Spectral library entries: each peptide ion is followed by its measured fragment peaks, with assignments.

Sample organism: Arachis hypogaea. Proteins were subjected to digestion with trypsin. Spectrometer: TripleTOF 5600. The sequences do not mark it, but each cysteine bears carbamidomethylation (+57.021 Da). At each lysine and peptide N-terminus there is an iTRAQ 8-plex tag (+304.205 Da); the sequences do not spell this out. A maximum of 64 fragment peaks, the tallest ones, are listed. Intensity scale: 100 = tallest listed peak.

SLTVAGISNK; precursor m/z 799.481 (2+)
    m/z 138.045: 2
    m/z 141.098: 3
    m/z 143.100: 2
    m/z 143.109: 2
    m/z 145.100: 2
    m/z 145.112: 2
    m/z 147.112: 3
    m/z 163.109: 4
    m/z 201.184: 8
    m/z 203.186: 3
    m/z 205.189: 1
    m/z 219.193: 10
    m/z 221.193: 3
    m/z 223.201: 2
    m/z 255.093: 2
    m/z 303.184: 2
    m/z 305.219: 3
    m/z 323.217: 2
    m/z 374.235: 3
    m/z 392.242: 5 (b1)
    m/z 419.248: 2
    m/z 434.236: 2
    m/z 451.320: 4 (y1)
    m/z 477.329: 1 (a2)
    m/z 505.322: 3 (b2)
    m/z 562.346: 2
    m/z 565.349: 4
    m/z 588.366: 2 (b3-H2O)
    m/z 589.346: 2
    m/z 606.377: 5 (b3)
    m/z 652.382: 2 (y3)
    m/z 652.420: 2
    m/z 687.440: 3 (b4-H2O)
    m/z 705.435: 6 (b4)
    m/z 706.467: 2
    m/z 765.485: 3 (y4)
    m/z 776.467: 4
    m/z 776.493: 5 (b5)
    m/z 790.484: 3 (precursor-H2O²⁺)
    m/z 790.973: 2 (precursor-NH3²⁺)
    m/z 822.475: 4
    m/z 822.504: 3 (y5)
    m/z 833.490: 4 (b6)
    m/z 833.545: 2
    m/z 893.515: 3
    m/z 893.578: 2
    m/z 894.554: 2
    m/z 946.561: 3
    m/z 946.625: 2
    m/z 992.620: 2 (y7)
    m/z 1033.617: 2 (b8)
    m/z 1093.645: 3 (y8)
    m/z 1206.751: 2 (y9)
    m/z 1207.736: 2
    m/z 1275.764: 2
    m/z 1276.726: 2
    m/z 1293.700: 2
    m/z 1293.762: 6
    m/z 1293.807: 7
    m/z 1294.732: 4
    m/z 1379.768: 4
    m/z 1379.844: 2
    m/z 1451.876: 2
    m/z 1597.961: 100
Estimated confidence: 99%

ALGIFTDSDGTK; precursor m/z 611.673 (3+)
    m/z 103.055: 4
    m/z 110.072: 9
    m/z 138.038: 8
    m/z 139.086: 5
    m/z 141.093: 5
    m/z 141.102: 6
    m/z 143.103: 13
    m/z 143.120: 5
    m/z 145.105: 15
    m/z 147.109: 9
    m/z 155.082: 6
    m/z 167.082: 5
    m/z 171.077: 4
    m/z 176.107: 4
    m/z 186.091: 5
    m/z 201.183: 35
    m/z 203.185: 9
    m/z 205.191: 7
    m/z 217.082: 7 (int. TD)
    m/z 219.194: 23
    m/z 221.195: 7
    m/z 223.202: 5
    m/z 224.104: 6
    m/z 228.135: 4
    m/z 231.114: 6
    m/z 242.115: 7
    m/z 249.125: 5
    m/z 304.226: 5
    m/z 305.210: 20 (whole tag)
    m/z 346.140: 5
    m/z 348.252: 6 (a1)
    m/z 376.248: 47 (b1)
    m/z 434.252: 30
    m/z 451.315: 42 (y1)
    m/z 461.335: 8 (a2)
    m/z 489.332: 21 (b2)
    m/z 491.271: 4
    m/z 517.289: 11
    m/z 535.299: 27
    m/z 545.352: 6
    m/z 546.353: 100 (b3)
    m/z 552.361: 6 (y2)
    m/z 562.354: 11
    m/z 579.363: 4
    m/z 579.385: 5
    m/z 591.380: 4
    m/z 601.294: 6
    m/z 609.382: 17 (y3)
    m/z 631.440: 15 (a4)
    m/z 637.332: 7
    m/z 659.437: 40 (b4)
    m/z 660.427: 4
    m/z 660.452: 5
    m/z 701.373: 23
    m/z 719.392: 14
    m/z 720.383: 5 (y11-H2O²⁺)
    m/z 783.459: 5
    m/z 806.505: 10 (b5)
    m/z 811.440: 6 (y5)
    m/z 818.455: 8
    m/z 908.449: 5 (y6-H2O)
    m/z 946.511: 21
    m/z 1059.597: 5
    m/z 1153.607: 5
Estimated confidence: 99%

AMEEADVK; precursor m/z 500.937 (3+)
    m/z 102.056: 11 (immonium E)
    m/z 104.053: 6 (immonium M)
    m/z 110.074: 5
    m/z 127.086: 3
    m/z 129.103: 4
    m/z 130.053: 5
    m/z 130.088: 5
    m/z 141.098: 7
    m/z 143.102: 17
    m/z 145.103: 9
    m/z 145.113: 7
    m/z 147.109: 8
    m/z 153.106: 4
    m/z 155.084: 4
    m/z 159.104: 7
    m/z 161.109: 4
    m/z 163.106: 3
    m/z 187.109: 10
    m/z 201.181: 35
    m/z 201.193: 8
    m/z 203.182: 9
    m/z 203.193: 6
    m/z 205.191: 4
    m/z 215.124: 5
    m/z 219.195: 28
    m/z 221.194: 7
    m/z 241.083: 8 (int. EE-H2O)
    m/z 259.093: 8 (int. EE)
    m/z 261.103: 5
    m/z 298.105: 4
    m/z 304.220: 6
    m/z 304.237: 4
    m/z 305.213: 17 (whole tag)
    m/z 348.252: 8 (a1)
    m/z 375.253: 5
    m/z 376.249: 100 (b1)
    m/z 377.242: 6
    m/z 377.264: 4
    m/z 390.137: 3 (int. MEE)
    m/z 450.307: 5
    m/z 451.318: 99 (y1)
    m/z 461.305: 3
    m/z 479.290: 16 (a2)
    m/z 507.287: 42 (b2)
    m/z 507.312: 4
    m/z 550.377: 15 (y2)
    m/z 550.400: 8
    m/z 608.327: 10 (a3)
    m/z 608.349: 3
    m/z 636.319: 33
    m/z 636.337: 26 (b3)
    m/z 665.394: 9
    m/z 665.416: 7 (y3)
    m/z 665.438: 5
    m/z 736.463: 4 (y4)
    m/z 737.386: 7 (a4)
    m/z 765.351: 9
    m/z 765.371: 21 (b4)
    m/z 765.398: 12
    m/z 836.394: 3
    m/z 836.425: 5 (b5)
    m/z 951.407: 10
    m/z 951.443: 19 (b6)
    m/z 951.500: 4
Estimated confidence: 99%

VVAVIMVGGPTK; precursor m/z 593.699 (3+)
    m/z 104.054: 8 (immonium M)
    m/z 127.087: 7
    m/z 129.102: 8
    m/z 136.077: 18
    m/z 140.053: 10
    m/z 141.097: 14
    m/z 143.100: 17
    m/z 145.101: 19
    m/z 147.109: 16
    m/z 153.106: 7
    m/z 163.103: 8
    m/z 201.183: 45
    m/z 203.124: 11
    m/z 203.183: 17
    m/z 205.188: 9
    m/z 219.184: 7
    m/z 219.195: 23
    m/z 221.193: 7
    m/z 255.087: 13
    m/z 259.097: 7
    m/z 304.225: 8
    m/z 305.200: 10
    m/z 305.213: 17 (whole tag)
    m/z 325.216: 9 (y3²⁺)
    m/z 376.248: 9
    m/z 376.288: 9 (a1)
    m/z 404.278: 92 (b1)
    m/z 418.293: 11
    m/z 451.302: 19
    m/z 451.320: 33 (y1)
    m/z 451.339: 8
    m/z 461.310: 6
    m/z 475.338: 9
    m/z 503.322: 11
    m/z 503.349: 56 (b2)
    m/z 519.328: 6
    m/z 527.271: 7
    m/z 532.327: 5
    m/z 552.362: 27 (y2)
    m/z 562.344: 9
    m/z 573.381: 10
    m/z 574.343: 9
    m/z 574.364: 27
    m/z 574.384: 100 (b3)
    m/z 574.411: 14
    m/z 645.437: 6
    m/z 645.464: 9
    m/z 649.415: 19 (y3)
    m/z 672.454: 8
    m/z 673.427: 18
    m/z 673.446: 83
    m/z 673.450: 11 (b4)
    m/z 673.475: 44
    m/z 706.430: 14 (y4)
    m/z 763.450: 14 (y5)
    m/z 763.476: 20
    m/z 786.502: 14
    m/z 786.530: 43
    m/z 786.536: 6 (b5)
    m/z 786.557: 10
    m/z 786.575: 7
    m/z 862.505: 6
    m/z 917.578: 15 (b6)
    m/z 993.548: 6 (y7)
Estimated confidence: 99%